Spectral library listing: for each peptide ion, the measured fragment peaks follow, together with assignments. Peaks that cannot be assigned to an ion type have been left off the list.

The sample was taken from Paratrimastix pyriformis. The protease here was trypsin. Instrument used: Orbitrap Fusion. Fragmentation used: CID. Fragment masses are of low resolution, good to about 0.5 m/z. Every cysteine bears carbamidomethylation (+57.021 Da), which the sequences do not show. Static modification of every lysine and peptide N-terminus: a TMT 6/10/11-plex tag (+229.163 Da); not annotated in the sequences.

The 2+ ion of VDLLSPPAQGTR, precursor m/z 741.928
m/z=301.4; i=10; ion=a1+,
m/z=329.4; i=12; ion=b1+,
m/z=443.3; i=5; ion=y4-H2O+,
m/z=444.3; i=100; ion=b2+,
m/z=461.2; i=4; ion=y4+,
m/z=529.4; i=8; ion=a3+,
m/z=557.3; i=43; ion=b3+,
m/z=558.4; i=5; ion=b3+ iso1,
m/z=629.4; i=6; ion=y6+,
m/z=670.4; i=49; ion=b4+,
m/z=709.5; i=19; ion=y7-NH3+,
m/z=726.5; i=89; ion=y7+,
m/z=733.0; i=39; ion=parent-H2O++,
m/z=757.4; i=41; ion=b5+,
m/z=796.5; i=5; ion=y8-NH3+,
m/z=813.4; i=60; ion=y8+,
m/z=926.5; i=35; ion=y9+,
m/z=927.4; i=5; ion=y9+ iso1,
m/z=1022.7; i=8; ion=b8+,
m/z=1039.6; i=66; ion=y10+,
m/z=1040.5; i=18; ion=y10+ iso1,
m/z=1150.7; i=8; ion=b9+,
m/z=1154.7; i=46; ion=y11+
Est. probability: 99%

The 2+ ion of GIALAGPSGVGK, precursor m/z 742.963
m/z=287.2; i=13; ion=b1+,
m/z=372.3; i=14; ion=a2+,
m/z=376.3; i=6; ion=y1+,
m/z=400.3; i=29; ion=b2+,
m/z=433.3; i=26; ion=y2+,
m/z=443.3; i=5; ion=a3+,
m/z=471.3; i=41; ion=b3+,
m/z=532.3; i=5; ion=y3+,
m/z=556.4; i=9; ion=a4+,
m/z=584.3; i=62; ion=b4+,
m/z=585.2; i=6; ion=b4+ iso1,
m/z=589.3; i=11; ion=y4+,
m/z=627.4; i=4; ion=a5+,
m/z=655.4; i=72; ion=b5+,
m/z=656.5; i=6; ion=b5+ iso1,
m/z=676.3; i=6; ion=y5+,
m/z=712.4; i=40; ion=b6+,
m/z=713.6; i=2; ion=b6+ iso1,
m/z=733.9; i=21; ion=parent-H2O++,
m/z=755.4; i=2; ion=y6-H2O+,
m/z=773.5; i=40; ion=y6+,
m/z=812.5; i=2; ion=y7-H2O+,
m/z=830.6; i=100; ion=y7+,
m/z=896.5; i=7; ion=b8+,
m/z=901.7; i=69; ion=y8+,
m/z=953.6; i=7; ion=b9+,
m/z=1014.7; i=28; ion=y9+,
m/z=1024.6; i=3; ion=a10+,
m/z=1052.6; i=15; ion=b10+,
m/z=1053.8; i=2; ion=b10+ iso1,
m/z=1085.8; i=36; ion=y10+,
m/z=1109.7; i=5; ion=b11+,
m/z=1198.9; i=4; ion=y11+
Est. probability: 99%